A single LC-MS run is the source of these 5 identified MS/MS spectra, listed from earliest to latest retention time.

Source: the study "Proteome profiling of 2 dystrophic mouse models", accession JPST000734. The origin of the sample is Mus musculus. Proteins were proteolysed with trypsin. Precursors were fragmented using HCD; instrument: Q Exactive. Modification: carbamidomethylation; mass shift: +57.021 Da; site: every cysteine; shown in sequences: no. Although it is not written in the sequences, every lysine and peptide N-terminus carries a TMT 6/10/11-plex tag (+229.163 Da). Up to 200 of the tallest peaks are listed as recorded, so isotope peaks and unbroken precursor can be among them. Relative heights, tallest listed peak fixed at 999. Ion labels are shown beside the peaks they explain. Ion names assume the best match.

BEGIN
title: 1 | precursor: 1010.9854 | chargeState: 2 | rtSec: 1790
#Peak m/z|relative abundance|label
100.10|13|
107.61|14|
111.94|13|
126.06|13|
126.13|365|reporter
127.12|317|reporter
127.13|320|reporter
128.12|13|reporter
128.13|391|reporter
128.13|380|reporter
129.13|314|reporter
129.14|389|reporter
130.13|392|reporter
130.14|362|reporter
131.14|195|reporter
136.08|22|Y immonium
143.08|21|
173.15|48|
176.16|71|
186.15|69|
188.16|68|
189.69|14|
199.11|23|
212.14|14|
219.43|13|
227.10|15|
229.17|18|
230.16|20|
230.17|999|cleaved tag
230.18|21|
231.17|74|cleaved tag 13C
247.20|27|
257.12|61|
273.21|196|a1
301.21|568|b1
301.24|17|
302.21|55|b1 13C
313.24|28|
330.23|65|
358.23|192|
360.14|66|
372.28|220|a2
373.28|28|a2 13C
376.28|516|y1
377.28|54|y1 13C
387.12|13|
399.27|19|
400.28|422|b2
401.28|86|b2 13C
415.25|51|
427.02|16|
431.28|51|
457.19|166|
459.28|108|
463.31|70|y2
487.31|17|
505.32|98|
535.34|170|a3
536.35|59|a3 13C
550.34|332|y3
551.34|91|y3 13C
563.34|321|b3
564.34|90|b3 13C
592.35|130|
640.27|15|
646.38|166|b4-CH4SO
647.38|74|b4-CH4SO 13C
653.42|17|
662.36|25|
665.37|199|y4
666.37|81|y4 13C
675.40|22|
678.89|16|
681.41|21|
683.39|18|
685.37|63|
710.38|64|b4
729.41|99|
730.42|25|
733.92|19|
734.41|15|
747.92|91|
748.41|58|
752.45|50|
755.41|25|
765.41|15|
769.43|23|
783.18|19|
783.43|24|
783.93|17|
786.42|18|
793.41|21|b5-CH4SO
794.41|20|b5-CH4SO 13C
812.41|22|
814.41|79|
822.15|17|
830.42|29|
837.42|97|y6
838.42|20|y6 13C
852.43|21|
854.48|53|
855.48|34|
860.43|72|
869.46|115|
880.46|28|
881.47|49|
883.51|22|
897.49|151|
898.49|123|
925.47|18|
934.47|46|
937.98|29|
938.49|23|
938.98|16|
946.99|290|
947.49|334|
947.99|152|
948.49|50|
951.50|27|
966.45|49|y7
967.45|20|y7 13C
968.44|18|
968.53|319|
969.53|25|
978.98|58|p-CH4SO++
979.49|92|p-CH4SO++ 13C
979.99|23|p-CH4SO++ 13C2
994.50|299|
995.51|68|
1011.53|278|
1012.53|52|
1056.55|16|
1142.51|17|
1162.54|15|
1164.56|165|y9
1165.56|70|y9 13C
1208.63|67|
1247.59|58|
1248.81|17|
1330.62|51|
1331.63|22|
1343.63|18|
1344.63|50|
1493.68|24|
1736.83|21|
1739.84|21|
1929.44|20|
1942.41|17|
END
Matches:
- AVYM(ox)M(ox)PTEGDDSSK (99%)
Modified residues: oxidation on M4 and oxidation on M5
Calculated monoisotopic mass: 2019.9535 Da
Intensity explained: 62%
Organism: Mus musculus
Observed mass: 2019.956 Da
Order not fixed by the main ion series: P6-T7, G9-D10

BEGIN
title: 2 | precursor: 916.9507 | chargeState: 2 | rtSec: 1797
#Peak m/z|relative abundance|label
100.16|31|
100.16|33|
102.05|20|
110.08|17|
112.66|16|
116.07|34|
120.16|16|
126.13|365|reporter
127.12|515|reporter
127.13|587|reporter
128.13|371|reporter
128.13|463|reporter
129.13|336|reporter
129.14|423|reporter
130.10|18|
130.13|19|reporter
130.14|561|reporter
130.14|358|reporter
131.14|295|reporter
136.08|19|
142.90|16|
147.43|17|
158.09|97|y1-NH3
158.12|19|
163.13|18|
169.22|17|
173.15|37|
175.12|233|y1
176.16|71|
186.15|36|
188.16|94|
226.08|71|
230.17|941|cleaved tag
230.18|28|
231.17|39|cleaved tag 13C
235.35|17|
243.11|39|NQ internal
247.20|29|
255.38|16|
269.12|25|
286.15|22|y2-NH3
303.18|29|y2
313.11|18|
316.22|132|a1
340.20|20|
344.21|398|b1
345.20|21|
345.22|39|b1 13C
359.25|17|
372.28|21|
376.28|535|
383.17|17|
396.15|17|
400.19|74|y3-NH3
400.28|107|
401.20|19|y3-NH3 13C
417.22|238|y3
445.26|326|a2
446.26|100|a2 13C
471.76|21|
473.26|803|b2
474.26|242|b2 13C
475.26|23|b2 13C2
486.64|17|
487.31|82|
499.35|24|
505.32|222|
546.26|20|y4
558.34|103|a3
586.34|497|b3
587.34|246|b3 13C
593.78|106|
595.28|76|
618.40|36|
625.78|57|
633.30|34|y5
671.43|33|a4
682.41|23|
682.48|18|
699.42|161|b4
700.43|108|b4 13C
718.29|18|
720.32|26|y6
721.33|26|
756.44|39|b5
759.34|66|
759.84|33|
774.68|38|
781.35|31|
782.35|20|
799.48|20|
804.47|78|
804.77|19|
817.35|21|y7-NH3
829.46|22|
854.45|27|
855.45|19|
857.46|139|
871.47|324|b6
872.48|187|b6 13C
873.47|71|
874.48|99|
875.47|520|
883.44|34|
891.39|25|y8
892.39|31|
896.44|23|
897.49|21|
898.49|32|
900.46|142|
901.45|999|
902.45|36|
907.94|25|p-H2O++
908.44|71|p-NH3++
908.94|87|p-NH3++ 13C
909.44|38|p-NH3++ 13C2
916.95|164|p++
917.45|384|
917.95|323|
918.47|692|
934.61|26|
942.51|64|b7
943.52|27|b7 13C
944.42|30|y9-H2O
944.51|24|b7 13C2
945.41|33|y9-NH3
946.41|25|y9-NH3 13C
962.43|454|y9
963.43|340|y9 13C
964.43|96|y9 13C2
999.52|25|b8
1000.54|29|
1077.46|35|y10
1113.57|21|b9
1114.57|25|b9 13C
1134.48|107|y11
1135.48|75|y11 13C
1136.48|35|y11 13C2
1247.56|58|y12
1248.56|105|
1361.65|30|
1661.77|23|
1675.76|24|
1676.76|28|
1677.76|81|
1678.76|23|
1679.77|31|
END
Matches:
- NELLGDAGNSSENQR (99%)
Modified residues: only the fixed ones
Calculated monoisotopic mass: 1831.8863 Da
Intensity explained: 64%
Organism: Mus musculus
Observed mass: 1831.887 Da
Order not fixed by the main ion series: none

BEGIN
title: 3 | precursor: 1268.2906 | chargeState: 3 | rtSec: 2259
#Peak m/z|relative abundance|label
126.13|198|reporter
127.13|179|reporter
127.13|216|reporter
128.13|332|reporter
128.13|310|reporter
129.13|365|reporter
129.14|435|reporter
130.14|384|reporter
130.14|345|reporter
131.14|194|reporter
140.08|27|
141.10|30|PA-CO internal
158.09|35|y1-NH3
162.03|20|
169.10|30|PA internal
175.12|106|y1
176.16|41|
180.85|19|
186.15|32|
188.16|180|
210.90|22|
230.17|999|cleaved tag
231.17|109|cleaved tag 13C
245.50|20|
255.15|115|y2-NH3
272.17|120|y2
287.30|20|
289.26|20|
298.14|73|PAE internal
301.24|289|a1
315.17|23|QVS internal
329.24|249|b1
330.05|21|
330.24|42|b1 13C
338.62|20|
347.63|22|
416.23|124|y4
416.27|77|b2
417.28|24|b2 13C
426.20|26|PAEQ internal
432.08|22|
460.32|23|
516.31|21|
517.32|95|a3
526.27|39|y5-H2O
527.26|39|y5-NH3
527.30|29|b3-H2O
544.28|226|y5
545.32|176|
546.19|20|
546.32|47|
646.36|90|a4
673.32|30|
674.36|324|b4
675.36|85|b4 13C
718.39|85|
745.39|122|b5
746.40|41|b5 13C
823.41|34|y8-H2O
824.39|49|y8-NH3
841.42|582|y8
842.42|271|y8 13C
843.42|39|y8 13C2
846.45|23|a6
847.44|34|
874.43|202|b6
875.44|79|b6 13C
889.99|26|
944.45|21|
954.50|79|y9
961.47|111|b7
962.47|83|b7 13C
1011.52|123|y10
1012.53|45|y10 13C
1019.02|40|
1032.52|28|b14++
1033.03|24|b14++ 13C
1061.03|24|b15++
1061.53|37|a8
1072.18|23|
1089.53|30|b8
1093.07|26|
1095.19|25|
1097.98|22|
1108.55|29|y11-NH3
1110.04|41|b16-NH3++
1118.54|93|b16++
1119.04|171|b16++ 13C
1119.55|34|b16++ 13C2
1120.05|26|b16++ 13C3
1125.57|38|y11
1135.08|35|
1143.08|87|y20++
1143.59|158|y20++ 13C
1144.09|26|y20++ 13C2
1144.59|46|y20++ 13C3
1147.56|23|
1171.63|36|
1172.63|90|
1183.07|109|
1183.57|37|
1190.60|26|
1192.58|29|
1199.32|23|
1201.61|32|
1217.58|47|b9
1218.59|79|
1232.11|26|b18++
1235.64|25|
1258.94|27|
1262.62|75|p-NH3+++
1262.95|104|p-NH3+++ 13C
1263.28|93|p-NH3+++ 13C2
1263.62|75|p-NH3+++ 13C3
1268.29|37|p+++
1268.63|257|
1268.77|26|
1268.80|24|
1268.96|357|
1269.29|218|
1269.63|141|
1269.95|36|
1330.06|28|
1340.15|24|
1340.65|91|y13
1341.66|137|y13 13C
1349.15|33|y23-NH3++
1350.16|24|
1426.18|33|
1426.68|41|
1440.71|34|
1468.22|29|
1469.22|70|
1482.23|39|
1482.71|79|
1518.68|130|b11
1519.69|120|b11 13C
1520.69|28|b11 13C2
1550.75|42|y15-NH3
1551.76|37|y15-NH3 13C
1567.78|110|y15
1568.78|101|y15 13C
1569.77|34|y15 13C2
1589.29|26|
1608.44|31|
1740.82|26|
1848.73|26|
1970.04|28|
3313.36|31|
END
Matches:
- VSEEAESQQWDTSKGDQVSQNGLPAEQGSPR (99%)
Modified residues: only the fixed ones
Calculated monoisotopic mass: 3801.8447 Da
Intensity explained: 76%
Organism: Mus musculus
Observed mass: 3801.850 Da
Order not fixed by the main ion series: W10-D11, T12-K14, Q17-V18, S19-Q20, P24-E26, G28-S29

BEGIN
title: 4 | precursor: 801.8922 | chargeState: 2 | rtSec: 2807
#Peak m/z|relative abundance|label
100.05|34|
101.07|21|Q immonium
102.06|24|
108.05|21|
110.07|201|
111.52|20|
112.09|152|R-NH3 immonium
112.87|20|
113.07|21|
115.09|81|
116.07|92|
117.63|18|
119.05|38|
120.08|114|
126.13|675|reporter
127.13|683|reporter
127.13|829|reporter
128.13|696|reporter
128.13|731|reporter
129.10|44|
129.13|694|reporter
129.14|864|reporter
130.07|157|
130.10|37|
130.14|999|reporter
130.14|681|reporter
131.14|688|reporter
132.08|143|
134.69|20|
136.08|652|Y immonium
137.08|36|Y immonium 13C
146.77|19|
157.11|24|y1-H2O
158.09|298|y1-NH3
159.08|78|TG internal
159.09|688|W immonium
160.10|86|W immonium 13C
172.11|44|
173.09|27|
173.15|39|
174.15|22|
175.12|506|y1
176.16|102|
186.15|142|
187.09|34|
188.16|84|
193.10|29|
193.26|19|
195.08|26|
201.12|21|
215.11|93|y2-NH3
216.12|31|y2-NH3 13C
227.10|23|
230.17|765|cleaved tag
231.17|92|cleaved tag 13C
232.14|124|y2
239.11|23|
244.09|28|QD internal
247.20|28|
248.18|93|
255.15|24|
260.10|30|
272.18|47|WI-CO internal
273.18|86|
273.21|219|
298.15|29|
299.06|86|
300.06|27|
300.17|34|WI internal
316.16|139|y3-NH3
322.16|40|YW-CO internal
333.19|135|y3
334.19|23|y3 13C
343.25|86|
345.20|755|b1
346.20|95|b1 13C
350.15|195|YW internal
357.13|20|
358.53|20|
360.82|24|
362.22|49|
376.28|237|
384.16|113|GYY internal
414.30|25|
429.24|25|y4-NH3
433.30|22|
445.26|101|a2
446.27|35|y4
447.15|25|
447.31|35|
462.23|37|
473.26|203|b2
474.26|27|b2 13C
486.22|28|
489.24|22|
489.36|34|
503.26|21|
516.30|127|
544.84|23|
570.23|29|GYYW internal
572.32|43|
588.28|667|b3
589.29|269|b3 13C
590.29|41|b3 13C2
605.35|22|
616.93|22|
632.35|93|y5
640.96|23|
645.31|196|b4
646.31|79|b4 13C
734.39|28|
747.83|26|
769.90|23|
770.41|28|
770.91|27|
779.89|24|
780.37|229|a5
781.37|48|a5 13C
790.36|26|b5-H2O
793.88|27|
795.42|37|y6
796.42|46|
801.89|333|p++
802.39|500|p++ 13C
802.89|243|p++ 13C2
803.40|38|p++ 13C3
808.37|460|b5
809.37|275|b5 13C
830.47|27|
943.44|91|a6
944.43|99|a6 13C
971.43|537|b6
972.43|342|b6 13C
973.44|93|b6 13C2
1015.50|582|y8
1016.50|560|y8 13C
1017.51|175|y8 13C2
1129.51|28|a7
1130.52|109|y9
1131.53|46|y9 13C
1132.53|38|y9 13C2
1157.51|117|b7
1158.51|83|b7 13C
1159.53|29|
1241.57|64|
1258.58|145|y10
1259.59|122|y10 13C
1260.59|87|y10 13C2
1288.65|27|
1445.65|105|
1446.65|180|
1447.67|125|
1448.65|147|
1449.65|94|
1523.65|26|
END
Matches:
- DQDGYYWITGR (99%)
Modified residues: only the fixed ones
Calculated monoisotopic mass: 1601.7677 Da
Intensity explained: 82%
Observed mass: 1601.770 Da
Order not fixed by the main ion series: none

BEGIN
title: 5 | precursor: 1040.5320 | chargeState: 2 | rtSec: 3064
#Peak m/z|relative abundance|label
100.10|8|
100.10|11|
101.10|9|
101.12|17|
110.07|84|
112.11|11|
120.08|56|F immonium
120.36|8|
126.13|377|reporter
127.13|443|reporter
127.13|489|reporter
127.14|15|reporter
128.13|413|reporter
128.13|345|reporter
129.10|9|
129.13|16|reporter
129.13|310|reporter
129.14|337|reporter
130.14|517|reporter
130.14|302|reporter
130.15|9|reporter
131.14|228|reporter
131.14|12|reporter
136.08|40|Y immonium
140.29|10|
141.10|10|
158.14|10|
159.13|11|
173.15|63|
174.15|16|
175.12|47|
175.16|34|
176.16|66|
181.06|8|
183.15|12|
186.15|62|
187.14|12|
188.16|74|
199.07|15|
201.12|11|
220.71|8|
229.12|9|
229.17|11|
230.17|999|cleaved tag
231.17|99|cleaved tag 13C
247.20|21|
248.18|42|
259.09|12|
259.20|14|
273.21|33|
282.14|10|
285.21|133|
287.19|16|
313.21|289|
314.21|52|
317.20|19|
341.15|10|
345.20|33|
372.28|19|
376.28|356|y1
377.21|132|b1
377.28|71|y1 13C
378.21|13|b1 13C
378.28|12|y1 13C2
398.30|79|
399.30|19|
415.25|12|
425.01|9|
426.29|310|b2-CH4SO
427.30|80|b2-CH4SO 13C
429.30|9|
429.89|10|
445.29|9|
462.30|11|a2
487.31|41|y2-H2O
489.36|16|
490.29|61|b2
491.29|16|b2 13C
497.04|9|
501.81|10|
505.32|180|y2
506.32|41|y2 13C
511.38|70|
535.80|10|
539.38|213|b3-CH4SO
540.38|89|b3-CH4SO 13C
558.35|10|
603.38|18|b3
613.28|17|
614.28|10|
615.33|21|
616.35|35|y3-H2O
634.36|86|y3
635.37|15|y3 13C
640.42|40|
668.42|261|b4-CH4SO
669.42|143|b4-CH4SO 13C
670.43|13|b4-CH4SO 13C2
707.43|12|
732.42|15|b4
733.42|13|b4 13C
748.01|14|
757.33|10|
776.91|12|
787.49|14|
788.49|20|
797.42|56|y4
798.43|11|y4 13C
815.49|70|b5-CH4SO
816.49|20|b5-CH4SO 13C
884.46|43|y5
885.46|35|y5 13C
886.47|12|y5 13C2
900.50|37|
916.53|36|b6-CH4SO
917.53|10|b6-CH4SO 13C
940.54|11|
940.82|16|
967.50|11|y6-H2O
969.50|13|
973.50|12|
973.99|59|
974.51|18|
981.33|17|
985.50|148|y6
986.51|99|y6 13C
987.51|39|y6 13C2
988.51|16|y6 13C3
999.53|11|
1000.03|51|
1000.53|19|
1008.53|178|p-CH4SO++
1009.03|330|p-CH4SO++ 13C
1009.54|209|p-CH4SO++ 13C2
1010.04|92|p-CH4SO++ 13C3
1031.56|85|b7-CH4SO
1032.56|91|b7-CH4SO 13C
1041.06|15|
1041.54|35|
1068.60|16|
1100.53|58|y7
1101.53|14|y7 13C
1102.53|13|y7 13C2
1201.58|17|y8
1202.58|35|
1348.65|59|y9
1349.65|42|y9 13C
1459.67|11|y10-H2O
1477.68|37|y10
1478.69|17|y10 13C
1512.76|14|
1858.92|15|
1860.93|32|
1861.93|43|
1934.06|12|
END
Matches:
- M(ox)LLEFTDTSYEEK (99%)
Modified residues: oxidation on M1
Calculated monoisotopic mass: 2079.0488 Da
Intensity explained: 80%
Organism: Mus musculus
Observed mass: 2079.049 Da
Order not fixed by the main ion series: none